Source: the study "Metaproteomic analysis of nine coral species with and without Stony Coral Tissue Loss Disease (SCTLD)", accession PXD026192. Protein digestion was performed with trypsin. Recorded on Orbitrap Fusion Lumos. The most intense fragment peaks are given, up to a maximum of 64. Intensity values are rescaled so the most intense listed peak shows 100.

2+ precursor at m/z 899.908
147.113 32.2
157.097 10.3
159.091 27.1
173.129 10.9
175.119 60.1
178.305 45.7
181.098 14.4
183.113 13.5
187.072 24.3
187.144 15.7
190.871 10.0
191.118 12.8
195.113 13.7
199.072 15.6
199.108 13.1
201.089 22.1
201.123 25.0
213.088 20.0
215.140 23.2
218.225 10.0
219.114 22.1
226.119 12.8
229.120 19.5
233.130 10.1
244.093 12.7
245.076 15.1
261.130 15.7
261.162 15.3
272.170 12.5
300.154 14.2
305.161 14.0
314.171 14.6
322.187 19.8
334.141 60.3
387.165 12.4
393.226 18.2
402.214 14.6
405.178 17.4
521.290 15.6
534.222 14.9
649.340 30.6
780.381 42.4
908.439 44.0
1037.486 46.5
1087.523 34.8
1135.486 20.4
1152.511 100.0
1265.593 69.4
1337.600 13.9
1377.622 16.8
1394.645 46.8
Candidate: ADFAELN[Deamidated]EQMQQAFR 99%
Mods: deamidation on N7; Molecular formula: C77H115N21O27S; Calculated monoisotopic mass: 1797.7992 Da; Share of listed intensity explained: 65%; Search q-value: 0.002; Neutral mass: 1797.801 Da
Ions assigned: 175.119 -> y1 | 187.072 -> b2 | 191.118 -> internal-FA-CO | 201.089 -> internal-AE | 201.123 -> internal-LN[Deamidated]-CO | 219.114 -> internal-FA | 229.120 -> internal-LN[Deamidated] | 245.076 -> internal-N[Deamidated]E | 305.161 -> y2-NH3 | 314.171 -> internal-AEL | 322.187 -> y2 | 334.141 -> b3 | 387.165 -> b4-H2O | 393.226 -> y3 | 405.178 -> b4 | 521.290 -> y4 | 534.222 -> b5 | 649.340 -> y5 | 780.381 -> y6 | 908.439 -> y7 | 1037.486 -> y8 | 1135.486 -> y9-NH3 | 1152.511 -> y9 | 1265.593 -> y10 | 1377.622 -> y11-NH3 | 1394.645 -> y11